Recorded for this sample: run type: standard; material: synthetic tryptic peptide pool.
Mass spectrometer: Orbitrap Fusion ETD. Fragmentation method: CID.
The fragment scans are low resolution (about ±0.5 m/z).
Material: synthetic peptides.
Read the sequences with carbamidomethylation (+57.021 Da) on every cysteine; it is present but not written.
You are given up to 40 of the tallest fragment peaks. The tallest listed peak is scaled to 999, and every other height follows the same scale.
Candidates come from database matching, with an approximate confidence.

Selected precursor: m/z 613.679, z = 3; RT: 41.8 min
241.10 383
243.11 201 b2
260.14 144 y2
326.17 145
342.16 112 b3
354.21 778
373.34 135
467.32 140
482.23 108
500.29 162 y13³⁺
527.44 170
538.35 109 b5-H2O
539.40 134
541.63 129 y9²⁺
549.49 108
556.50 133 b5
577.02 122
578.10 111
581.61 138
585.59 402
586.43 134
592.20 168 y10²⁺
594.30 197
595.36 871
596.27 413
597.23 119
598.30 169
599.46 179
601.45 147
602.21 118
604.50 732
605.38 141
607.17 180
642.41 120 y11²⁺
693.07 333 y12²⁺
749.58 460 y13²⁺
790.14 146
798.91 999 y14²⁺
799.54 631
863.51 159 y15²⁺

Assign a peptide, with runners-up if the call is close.
* IEVLTTTDSQKLLHQL | 0.99

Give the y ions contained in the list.
y2, y9, y10, y11, y12, y13, y14 and y15.

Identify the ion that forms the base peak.
Peak at m/z 798.91, assigned y14²⁺: the last 14 residues (VLTTTDSQKLLHQL), charge 2+.

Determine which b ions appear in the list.
b2, b3 and b5.

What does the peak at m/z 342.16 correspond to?
The annotation at m/z 342.16 is b3, which stands for the first 3 residues (IEV), charge 1+.